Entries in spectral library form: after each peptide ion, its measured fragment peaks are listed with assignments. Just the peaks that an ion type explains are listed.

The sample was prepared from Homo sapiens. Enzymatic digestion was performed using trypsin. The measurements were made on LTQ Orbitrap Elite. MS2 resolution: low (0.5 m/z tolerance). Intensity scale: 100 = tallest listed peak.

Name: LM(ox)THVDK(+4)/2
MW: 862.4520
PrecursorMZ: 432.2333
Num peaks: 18
151.0 5 y1+
248.2 2 y2-H2O+
261.1 7 b2+
266.2 6 y2+
365.3 9 y3+
423.3 100 prec-H2O++
499.3 3 b4+
502.3 4 y4+
570.3 3 a5+
585.4 3 y5-H2O+
598.3 9 b5+
603.4 30 y5+
604.3 9 y5+ 13C
695.4 3 b6-H2O+
713.3 10 b6+
714.3 6 b6+ 13C
750.5 5 y6+
751.7 3 y6+ 13C
Conf.: 0.99

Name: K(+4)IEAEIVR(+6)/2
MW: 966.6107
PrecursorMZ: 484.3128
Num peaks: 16
181.1 5 y1+
229.1 3 b2-NH3+
246.1 3 b2+
280.2 3 y2+
358.2 3 b3-NH3+
393.3 4 y3+
475.4 100 prec-H2O++
522.4 4 y4+
593.4 11 y5+
594.4 3 y5+ 13C
704.4 3 y6-H2O+
722.4 46 y6+
723.3 10 y6+ 13C
787.5 2 b7+
835.4 32 y7+
836.5 10 y7+ 13C
Conf.: 0.99

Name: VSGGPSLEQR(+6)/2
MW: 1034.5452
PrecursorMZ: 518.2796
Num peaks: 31
159.0 3 a2+
181.0 4 y1+
187.0 9 b2+
226.1 7 b3-H2O+
273.1 4 a4+
283.1 2 b4-H2O+
301.1 8 b4+
309.1 14 y2+
368.2 25 y6++
396.6 11 y7++
416.3 11 y8-H2O++
425.1 42 y8++
438.2 30 y3+
468.7 49 y9++
509.3 100 prec-H2O++
551.2 9 y4+
580.3 6 b7-H2O+
598.3 10 b7+
638.3 6 y5+
709.4 5 b8-H2O+
727.3 8 b8+
735.4 50 y6+
736.3 9 y6+ 13C
774.3 4 y7-H2O+
792.4 16 y7+
793.4 3 y7+ 13C
849.4 57 y8+
850.4 10 y8+ 13C
855.4 3 b9+
936.5 13 y9+
937.5 2 y9+ 13C
Conf.: 0.99

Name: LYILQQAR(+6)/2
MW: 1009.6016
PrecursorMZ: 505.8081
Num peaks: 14
181.1 10 y1+
249.1 38 a2+
252.1 8 y2+
277.1 46 b2+
367.7 11 y6++
380.2 18 y3+
390.2 34 b3+
490.3 20 y4-H2O+
496.6 100 prec-H2O++
621.4 55 y5+
734.5 93 y6+
735.4 8 y6+ 13C
759.5 4 b6+
897.5 7 y7+
Conf.: 0.99